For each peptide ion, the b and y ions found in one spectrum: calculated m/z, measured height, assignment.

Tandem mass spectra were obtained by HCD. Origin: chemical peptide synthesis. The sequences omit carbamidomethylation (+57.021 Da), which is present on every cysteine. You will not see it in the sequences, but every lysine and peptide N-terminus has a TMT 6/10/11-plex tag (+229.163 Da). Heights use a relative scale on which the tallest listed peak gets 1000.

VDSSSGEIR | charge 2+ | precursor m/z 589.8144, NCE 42
(175.1190,1000) = y1
(288.2030,900) = y2
(329.2386,160) = b1
(444.2656,380) = b2
(474.2671,90) = y4
(531.2976,150) = b3
(705.3616,210) = b5
(735.3632,580) = y7
(762.3831,390) = b6
(850.3901,140) = y8
(891.4257,570) = b7

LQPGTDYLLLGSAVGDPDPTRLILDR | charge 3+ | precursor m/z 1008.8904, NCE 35
(175.1190,230) = y1
(343.2543,140) = b1
(403.2299,10) = y3
(471.3128,260) = b2
(492.3035,1000) = y8++
(516.3140,10) = y4
(598.3433,950) = y10++
(625.3871,10) = b4
(629.3981,20) = y5
(726.4348,20) = b5
(841.4617,150) = b6
(897.9891,10) = y17++
(954.5311,10) = y18++
(983.5997,80) = y8
(1004.5250,90) = b7
(1092.6047,60) = y20++
(1117.6091,120) = b8
(1195.6793,110) = y10
(1229.1528,10) = y23++
(1230.6931,90) = b9
(1277.6792,120) = y24++
(1341.7085,20) = y25++
(1343.7772,50) = b10
(1400.7987,20) = b11
(1425.7761,70) = b25++
(1487.8307,20) = b12
(1558.8678,10) = b13
(1657.9363,20) = b14
(1829.9846,110) = b16

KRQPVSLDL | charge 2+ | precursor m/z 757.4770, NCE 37
(247.1288,20) = y2
(484.8239,30) = b4++
(534.3581,130) = b5++
(577.8741,140) = b6++
(587.4281,30) = b1
(634.4162,120) = b7++
(691.9296,1000) = b8++
(743.5292,30) = b2
(871.5878,10) = b3
(927.5258,30) = y8

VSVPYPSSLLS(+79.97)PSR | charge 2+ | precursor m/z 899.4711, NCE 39
(175.1190,260) = y1
(329.2386,460) = b1
(359.2037,370) = y3
(416.2707,1000) = b2
(515.3391,540) = b3
(612.3918,30) = b4
(775.4551,130) = b5
(959.5400,30) = b7
(1046.5720,30) = b8

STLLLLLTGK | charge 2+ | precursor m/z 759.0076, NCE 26
(317.2022,190) = b1
(376.2757,250) = y1
(418.2499,180) = b2
(433.2972,760) = y2
(531.3340,410) = b3
(534.3448,1000) = y3
(644.4180,750) = b4
(647.4290,940) = y4
(757.5021,880) = b5
(760.5130,800) = y5
(870.5862,900) = b6
(873.5970,590) = y6
(983.6702,720) = b7
(986.6812,360) = y7
(1084.7179,440) = b8
(1099.7653,110) = y8
(1141.7394,60) = b9
(1200.8129,140) = y9

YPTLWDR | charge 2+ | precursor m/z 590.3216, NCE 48
(175.1190,1000) = y1
(290.1459,70) = y2
(393.2336,440) = b1
(476.2252,40) = y3
(490.2863,40) = b2
(589.3093,40) = y4
(591.3340,150) = b3
(690.3569,20) = y5
(704.4180,30) = b4
(787.4097,80) = y6

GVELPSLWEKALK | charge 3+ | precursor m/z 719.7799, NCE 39
(287.1917,220) = b1
(376.2757,320) = y1
(386.2601,240) = b2
(459.3311,180) = y4++
(489.3598,210) = y2
(515.3027,1000) = b3
(523.8524,70) = y5++
(560.3969,280) = y3
(616.8920,120) = y6++
(628.3867,610) = b4
(673.4340,50) = y7++
(716.9500,30) = y8++
(725.4395,50) = b5
(765.4764,370) = y9++
(799.4713,140) = b10++
(812.4716,200) = b6
(822.0184,100) = y10++
(834.9899,110) = b11++
(886.5397,40) = y11++
(891.5319,80) = b12++
(917.6548,110) = y4
(925.5556,170) = b7
(1046.6974,130) = y5
(1111.6349,90) = b8
(1232.7767,90) = y6
(1240.6775,100) = b9
(1345.8608,30) = y7
(1432.8928,30) = y8
(1529.9456,180) = y9
(1597.9354,20) = b10

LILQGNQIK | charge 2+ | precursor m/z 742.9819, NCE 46
(343.2543,1000) = b1
(376.2757,270) = y1
(456.3383,480) = b2
(489.3598,100) = y2
(569.4224,180) = b3
(617.4184,30) = y3
(697.4810,60) = b4
(731.4613,20) = y4
(754.5024,30) = b5
(788.4828,50) = y5
(868.5453,40) = b6
(916.5413,10) = y6
(996.6039,10) = b7

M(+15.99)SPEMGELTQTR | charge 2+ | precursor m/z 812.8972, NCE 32
(175.1190,390) = y1
(276.1666,70) = y2
(377.2056,370) = b1
(404.2252,70) = y3
(464.2376,240) = b2
(505.2729,80) = y4
(581.2820,30) = y10++
(618.3569,370) = y5
(690.3330,130) = b4
(747.3995,40) = y6
(804.4210,400) = y7
(821.3735,80) = b5
(878.3950,50) = b6
(935.4615,330) = y8
(1007.4376,210) = b7
(1064.5040,70) = y9
(1120.5216,100) = b8
(1161.5569,1000) = y10
(1221.5693,50) = b9
(1248.5889,580) = y11
(1349.6278,30) = b10
(1450.6755,50) = b11

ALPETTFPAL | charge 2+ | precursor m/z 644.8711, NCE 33
(203.1390,70) = y2
(300.1918,1000) = y3
(414.2914,340) = b2
(447.2602,80) = y4
(640.3867,120) = b4
(741.4344,130) = b5
(842.4821,500) = b6
(988.5350,20) = y9
(989.5505,490) = b7